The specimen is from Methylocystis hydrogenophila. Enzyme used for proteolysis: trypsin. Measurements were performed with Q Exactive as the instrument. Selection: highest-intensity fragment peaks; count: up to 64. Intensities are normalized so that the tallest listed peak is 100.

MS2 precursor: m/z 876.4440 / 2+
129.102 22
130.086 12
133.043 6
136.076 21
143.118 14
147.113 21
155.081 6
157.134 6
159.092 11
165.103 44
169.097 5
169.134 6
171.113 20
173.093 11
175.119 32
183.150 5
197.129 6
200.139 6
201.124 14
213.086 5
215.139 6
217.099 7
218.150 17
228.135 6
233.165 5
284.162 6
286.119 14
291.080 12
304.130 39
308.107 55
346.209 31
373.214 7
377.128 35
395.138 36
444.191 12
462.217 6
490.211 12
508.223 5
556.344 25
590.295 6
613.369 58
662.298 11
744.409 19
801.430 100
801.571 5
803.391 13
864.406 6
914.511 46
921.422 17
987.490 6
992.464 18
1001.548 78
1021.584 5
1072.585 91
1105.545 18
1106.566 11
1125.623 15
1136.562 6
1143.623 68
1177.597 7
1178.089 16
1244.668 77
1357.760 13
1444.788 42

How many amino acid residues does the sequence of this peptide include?
18 residues long.

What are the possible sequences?
FC(+57.02)SLTAASLGMGPIGAAK [firm]

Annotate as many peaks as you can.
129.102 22 y1-H2O+
130.086 12 y1-NH3+
133.043 6 imm C(cam)
136.076 21 n/a
143.118 14 int LG-CO
147.113 21 y1+
155.081 6 int GP
157.134 6 n/a
159.092 11 n/a
165.103 44 n/a
169.097 5 n/a
169.134 6 n/a
171.113 20 int LG
173.093 11 int TA
175.119 32 n/a
183.150 5 n/a
197.129 6 int LT-H2O
200.139 6 y2-H2O+
201.124 14 y2-NH3+
213.086 5 n/a
215.139 6 int LT
217.099 7 n/a
218.150 17 y2+
228.135 6 n/a
233.165 5 n/a
284.162 6 n/a
286.119 14 n/a
291.080 12 n/a
304.130 39 n/a
308.107 55 b2+
346.209 31 y4+
373.214 7 n/a
377.128 35 b3-H2O+
395.138 36 b3+
444.191 12 n/a
462.217 6 n/a
490.211 12 b4-H2O+
508.223 5 b4+
556.344 25 y6+
590.295 6 n/a
613.369 58 y7+
662.298 11 b6-H2O+
744.409 19 y8+
801.430 100 y9+
801.571 5 n/a
803.391 13 n/a
864.406 6 n/a
914.511 46 y10+
921.422 17 n/a
987.490 6 n/a
992.464 18 n/a
1001.548 78 y11+
1021.584 5 n/a
1072.585 91 y12+
1105.545 18 n/a
1106.566 11 n/a
1125.623 15 n/a
1136.562 6 n/a
1143.623 68 y13+
1177.597 7 n/a
1178.089 16 n/a
1244.668 77 y14+
1357.760 13 y15+
1444.788 42 y16+

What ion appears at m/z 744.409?
That's y8+ at m/z 744.409, in other words the last 8 residues (MGPIGAAK), charge 1+.

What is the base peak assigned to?
The peak at m/z 801.430 is assigned to y9+, which represents the last 9 residues (GMGPIGAAK), charge 1+.